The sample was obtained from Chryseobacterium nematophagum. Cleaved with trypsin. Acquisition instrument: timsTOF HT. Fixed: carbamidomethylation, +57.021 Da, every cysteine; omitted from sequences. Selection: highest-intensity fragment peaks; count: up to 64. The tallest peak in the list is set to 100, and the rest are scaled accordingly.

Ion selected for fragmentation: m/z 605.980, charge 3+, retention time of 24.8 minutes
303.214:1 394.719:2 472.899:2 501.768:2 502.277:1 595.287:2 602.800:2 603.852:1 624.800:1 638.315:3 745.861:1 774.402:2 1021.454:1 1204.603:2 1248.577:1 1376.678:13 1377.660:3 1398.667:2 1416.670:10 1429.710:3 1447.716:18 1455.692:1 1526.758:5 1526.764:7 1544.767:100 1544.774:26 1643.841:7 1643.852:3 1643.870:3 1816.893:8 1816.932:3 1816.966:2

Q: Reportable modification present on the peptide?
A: Yes, the peptide bears deamidation on Q13.

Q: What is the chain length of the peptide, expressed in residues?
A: A total of 17 residues.

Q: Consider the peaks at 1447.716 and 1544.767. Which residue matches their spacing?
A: A difference of 97.051 is observed; it matches proline (P), residue mass 97.053.

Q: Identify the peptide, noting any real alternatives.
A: ATVPATASDAERQ[Deamidated]VDRK
Confidence: 90%

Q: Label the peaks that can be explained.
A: {"303.21": "y(2)+", "501.77": "y(8)++", "602.80": "y(10)++", "638.32": "y(11)++", "1204.60": "y(10)+", "1376.68": "y(12)+", "1398.67": "b(14)+", "1429.71": "y(13)-H2O+", "1447.72": "y(13)+", "1526.76": "y(14)-H2O+", "1544.77": "y(14)+", "1643.84": "y(15)+"}

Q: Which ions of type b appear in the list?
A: b14.